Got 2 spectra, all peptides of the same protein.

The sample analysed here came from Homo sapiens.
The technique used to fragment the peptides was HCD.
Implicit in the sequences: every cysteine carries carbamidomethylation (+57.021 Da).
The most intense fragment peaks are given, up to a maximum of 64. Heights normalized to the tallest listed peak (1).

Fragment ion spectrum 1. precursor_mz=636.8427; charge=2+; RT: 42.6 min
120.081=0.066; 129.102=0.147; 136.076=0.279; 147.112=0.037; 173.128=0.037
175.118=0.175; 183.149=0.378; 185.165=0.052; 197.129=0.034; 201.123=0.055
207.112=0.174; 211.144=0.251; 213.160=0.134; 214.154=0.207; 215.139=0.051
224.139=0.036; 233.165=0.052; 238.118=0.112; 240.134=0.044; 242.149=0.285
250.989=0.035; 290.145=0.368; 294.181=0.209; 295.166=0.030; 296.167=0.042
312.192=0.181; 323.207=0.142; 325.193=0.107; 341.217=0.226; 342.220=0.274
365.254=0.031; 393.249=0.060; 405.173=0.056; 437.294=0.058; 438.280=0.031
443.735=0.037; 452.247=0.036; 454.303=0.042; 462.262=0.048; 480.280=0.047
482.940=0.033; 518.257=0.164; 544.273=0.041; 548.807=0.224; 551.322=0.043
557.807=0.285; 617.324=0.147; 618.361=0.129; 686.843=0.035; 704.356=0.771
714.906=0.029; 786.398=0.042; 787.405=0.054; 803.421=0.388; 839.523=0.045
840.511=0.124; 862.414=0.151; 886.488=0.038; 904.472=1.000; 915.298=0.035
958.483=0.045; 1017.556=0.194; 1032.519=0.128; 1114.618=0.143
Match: ASPLTVSVIDDR - almost certain, 99%
Labelled peaks:
y1: 175.118
y2: 290.145
y3: 405.173
y4: 518.257
y5: 617.324
y6: 704.356
y7: 803.421
y8: 904.472
y9: 1017.556
y10: 1114.618
y10++: 557.807
y7-NH3: 786.398
y8-H2O++: 443.735
y10-H2O++: 548.807
b3-H2O: 238.118
b5-H2O: 452.247
b6-H2O: 551.322
int. TV-CO: 173.128
int. PL-CO: 183.149
int. VI-CO: 185.165
int. LT-H2O: 197.129
int. TV: 201.123
int. PL: 211.144
int. VI: 213.160
int. LT: 215.139
int. PLT-H2O: 294.181
int. PLT: 312.192

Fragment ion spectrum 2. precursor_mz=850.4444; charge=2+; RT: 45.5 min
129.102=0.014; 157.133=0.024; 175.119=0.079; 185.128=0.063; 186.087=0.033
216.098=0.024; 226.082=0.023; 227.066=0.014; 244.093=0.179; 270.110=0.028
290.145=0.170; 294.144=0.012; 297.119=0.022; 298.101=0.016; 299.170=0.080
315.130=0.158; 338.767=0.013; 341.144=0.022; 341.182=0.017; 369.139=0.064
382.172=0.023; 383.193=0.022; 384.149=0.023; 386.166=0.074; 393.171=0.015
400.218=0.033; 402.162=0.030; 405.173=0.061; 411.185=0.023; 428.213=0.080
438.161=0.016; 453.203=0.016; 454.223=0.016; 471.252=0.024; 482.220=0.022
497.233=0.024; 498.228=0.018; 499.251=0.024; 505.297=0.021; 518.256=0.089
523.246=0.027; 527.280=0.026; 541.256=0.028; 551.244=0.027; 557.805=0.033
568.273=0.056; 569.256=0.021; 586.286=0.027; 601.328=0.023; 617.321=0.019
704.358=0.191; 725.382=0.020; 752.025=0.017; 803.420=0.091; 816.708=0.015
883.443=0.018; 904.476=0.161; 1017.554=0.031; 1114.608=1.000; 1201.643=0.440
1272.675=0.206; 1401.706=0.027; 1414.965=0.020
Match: LANEASPLTVSVIDDR - almost certain, 99%
Labelled peaks:
y1: 175.119
y2: 290.145
y3: 405.173
y4: 518.256
y5: 617.321
y6: 704.358
y7: 803.420
y8: 904.476
y9: 1017.554
y10: 1114.608
y10++: 557.805
y11: 1201.643
y11++: 601.328
y12: 1272.675
y13: 1401.706
b2: 185.128
b3: 299.170
b4: 428.213
b5: 499.251
b6: 586.286
b4-NH3: 411.185
b5-NH3: 482.220
b6-H2O: 568.273
b6-NH3: 569.256
a2: 157.133
a4: 400.218
a5: 471.252
int. AN: 186.087
int. NE-CO: 216.098
int. NE-H2O: 226.082
int. NE: 244.093
int. ANE-H2O: 297.119
int. ANE: 315.130
int. ANEA: 386.166
int. NEAS: 402.162

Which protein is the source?
V-type proton ATPase subunit d 1 (ATP6V0D1, P61421).

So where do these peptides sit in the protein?
LANEASPLTVSVIDDR (58-73), ASPLTVSVIDDR (62-73).

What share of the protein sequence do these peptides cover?
Coverage: 16 of 351 residues, 5%.